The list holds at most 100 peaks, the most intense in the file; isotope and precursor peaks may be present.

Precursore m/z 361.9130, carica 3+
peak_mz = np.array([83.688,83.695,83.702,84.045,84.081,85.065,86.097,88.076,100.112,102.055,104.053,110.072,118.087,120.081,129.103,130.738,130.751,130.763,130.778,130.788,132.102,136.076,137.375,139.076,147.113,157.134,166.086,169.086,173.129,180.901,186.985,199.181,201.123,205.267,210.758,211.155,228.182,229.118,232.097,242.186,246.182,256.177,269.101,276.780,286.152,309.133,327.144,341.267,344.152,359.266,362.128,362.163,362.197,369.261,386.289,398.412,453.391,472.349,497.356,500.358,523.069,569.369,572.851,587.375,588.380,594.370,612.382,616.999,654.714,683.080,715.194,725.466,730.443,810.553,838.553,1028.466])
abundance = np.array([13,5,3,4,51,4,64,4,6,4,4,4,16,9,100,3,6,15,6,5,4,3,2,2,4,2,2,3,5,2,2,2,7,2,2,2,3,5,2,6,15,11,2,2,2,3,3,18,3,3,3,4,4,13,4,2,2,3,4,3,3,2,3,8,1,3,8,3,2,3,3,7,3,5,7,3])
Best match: RVIKDLIKV
Assignment confidence: almost certain
Runners-up: none
Cleavages seen: 7 of 8; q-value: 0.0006; Organism: Homo sapiens; Order not fixed by the main ion series: R1-V2
Assignments:
mz,ion
84.081,imm. K-NH3
86.097,imm. L/I
118.087,y1+
228.182,a2+
246.182,y2+
256.177,b2+
341.267,a3+
359.266,y3+
369.261,b3+
472.349,y4+
497.356,b4+
569.369,y5-H2O+
587.375,y5+
588.380,y5+ 13C
594.370,b5-H2O+
612.382,b5+
725.466,b6+
810.553,y7-H2O+
838.553,b7+

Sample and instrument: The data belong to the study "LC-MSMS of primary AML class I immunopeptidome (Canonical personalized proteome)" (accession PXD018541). The sample was obtained from Homo sapiens. Conditions of this sample: material: leukemic blasts; clinical group: acute myeloid leukemia; extract: MHC class I peptides. Digestion protocol: none (no protease). Which instrument? Q Exactive HF.